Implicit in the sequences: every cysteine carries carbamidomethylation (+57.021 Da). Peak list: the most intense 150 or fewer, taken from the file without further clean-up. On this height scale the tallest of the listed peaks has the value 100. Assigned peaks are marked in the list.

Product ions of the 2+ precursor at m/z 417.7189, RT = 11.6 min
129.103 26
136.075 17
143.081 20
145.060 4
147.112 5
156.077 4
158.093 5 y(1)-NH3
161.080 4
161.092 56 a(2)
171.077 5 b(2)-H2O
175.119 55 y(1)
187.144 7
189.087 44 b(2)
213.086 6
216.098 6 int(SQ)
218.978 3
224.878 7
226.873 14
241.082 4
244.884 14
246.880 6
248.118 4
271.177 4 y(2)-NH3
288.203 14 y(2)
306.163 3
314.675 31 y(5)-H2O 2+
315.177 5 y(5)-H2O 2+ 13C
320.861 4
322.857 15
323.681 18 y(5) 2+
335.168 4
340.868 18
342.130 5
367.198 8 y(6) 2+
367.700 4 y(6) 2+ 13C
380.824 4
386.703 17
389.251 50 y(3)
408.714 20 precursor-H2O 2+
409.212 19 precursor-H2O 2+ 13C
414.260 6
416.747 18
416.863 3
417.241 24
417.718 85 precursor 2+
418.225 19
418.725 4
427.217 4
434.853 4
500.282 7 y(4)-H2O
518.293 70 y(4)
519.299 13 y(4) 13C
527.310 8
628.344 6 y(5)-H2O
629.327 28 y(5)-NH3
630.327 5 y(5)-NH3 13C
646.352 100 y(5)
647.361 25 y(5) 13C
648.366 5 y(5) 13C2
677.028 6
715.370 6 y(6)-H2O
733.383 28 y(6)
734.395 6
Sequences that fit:
* TSQETIR (confidence 0.99)
PTMs: none
Cleavages seen: 6 of 6
Stretches of unproven order: none

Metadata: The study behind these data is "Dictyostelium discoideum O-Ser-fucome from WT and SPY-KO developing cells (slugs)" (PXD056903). Derived from Dictyostelium discoideum. Sample details: strain: AX3; genotype: wild type; treatment: immunoprecipitation with anti-O-Ser-fucose antibody; extract: anti-FOS immunoprecipitate. The digesting enzyme was trypsin. Fragment spectra were generated by HCD and measured on Q Exactive Plus.